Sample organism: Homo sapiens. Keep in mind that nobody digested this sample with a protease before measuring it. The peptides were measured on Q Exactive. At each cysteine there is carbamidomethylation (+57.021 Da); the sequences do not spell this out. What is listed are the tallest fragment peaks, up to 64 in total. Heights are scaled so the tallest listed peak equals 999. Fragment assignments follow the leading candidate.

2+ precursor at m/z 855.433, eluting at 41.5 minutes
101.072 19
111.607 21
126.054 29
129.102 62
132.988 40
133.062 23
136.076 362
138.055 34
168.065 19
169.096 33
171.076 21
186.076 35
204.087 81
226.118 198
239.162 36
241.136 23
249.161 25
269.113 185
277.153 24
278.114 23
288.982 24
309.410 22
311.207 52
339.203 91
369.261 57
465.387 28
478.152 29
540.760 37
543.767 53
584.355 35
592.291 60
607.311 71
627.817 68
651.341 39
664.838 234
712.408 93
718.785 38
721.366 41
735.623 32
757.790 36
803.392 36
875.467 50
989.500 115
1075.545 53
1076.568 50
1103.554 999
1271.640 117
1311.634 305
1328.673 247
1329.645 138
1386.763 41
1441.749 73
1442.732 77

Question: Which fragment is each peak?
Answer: y2 +YS 269.113, y6 607.311, b3 +RVI 369.261, b5 +TN 584.355, b6 +Q 712.408, b7 +Y 875.467, b8 +N 989.500, b9 +N 1103.554, b11 +PA 1271.640, b12 +G 1328.673, b12^2+ 664.838, b13 +L 1441.749, b9-NH3^2+ 543.767, b10-NH3^2+ 592.291, b11-NH3^2+ 627.817, b12-NH3 1311.634, int PA 169.096, int PAG 226.118, int LY-CO 249.161, int LY 277.153, int YN 278.114, int PAGL 339.203, imm(Q) 101.072, imm(Y) 136.076

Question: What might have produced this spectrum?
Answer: RVITNQYNNPAGLYS
Chance of being right: 0.99